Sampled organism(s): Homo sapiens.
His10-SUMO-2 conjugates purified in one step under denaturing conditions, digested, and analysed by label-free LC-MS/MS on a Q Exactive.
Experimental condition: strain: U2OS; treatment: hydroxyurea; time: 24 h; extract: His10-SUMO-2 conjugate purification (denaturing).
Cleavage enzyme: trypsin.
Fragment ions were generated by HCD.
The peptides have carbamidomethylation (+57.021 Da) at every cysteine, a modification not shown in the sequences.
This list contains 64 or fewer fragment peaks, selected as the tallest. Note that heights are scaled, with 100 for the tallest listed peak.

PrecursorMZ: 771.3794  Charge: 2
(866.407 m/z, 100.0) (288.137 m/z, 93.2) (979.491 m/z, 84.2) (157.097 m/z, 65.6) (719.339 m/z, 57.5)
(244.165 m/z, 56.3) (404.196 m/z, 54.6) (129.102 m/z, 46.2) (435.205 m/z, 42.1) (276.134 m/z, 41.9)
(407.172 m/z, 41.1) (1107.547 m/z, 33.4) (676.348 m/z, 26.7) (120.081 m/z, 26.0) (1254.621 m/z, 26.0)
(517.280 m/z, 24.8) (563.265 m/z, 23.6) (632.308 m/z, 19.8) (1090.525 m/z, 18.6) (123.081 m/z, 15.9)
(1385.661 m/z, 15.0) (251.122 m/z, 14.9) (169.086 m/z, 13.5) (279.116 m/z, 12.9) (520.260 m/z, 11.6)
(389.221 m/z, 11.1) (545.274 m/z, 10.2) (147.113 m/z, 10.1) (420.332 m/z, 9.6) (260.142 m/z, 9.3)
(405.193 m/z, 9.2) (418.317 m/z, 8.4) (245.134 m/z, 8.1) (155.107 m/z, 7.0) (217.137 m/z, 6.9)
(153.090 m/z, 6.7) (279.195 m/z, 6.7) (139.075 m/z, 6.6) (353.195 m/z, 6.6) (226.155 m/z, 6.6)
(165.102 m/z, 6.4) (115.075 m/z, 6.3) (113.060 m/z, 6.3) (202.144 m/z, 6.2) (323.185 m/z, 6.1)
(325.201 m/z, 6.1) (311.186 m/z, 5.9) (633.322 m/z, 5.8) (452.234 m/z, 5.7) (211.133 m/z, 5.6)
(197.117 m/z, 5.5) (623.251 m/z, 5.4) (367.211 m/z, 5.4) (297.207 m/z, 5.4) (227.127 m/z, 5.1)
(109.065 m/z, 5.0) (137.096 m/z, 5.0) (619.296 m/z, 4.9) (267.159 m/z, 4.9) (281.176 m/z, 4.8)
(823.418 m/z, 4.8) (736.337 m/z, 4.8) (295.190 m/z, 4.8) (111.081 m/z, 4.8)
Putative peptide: [Carbamyl]-IMFQLFSDICPK (99%)
Modifications: carbamylation on the N-terminus | Theoretical neutral mass: 1540.7418 Da | Mass error: +1.6 ppm | Intensity explained: 81% | Cleavages seen: 11 of 11 | Residues whose order the peaks leave open: none
Annotation:
y1 147.11
y2 244.17
y3 404.20
y4 517.28
y5 632.31
y6 719.34
y7 866.41
y8 979.49
y9 1107.55
y10 1254.62
y11 1385.66
b1 157.10
b2 288.14
b3 435.21
b4 563.27
b5 676.35
b6 823.42
y2-H2O 226.16
y9-NH3 1090.53
y9-H2O^2+ 545.27
y10-NH3^2+ 619.30
a1 129.10
a2 260.14
int(MF-CO) 251.12
int(FQ) 276.13
int(MF) 279.12
int(FQL) 389.22
int(MFQ) 407.17
int(MFQL) 520.26
imm F 120.08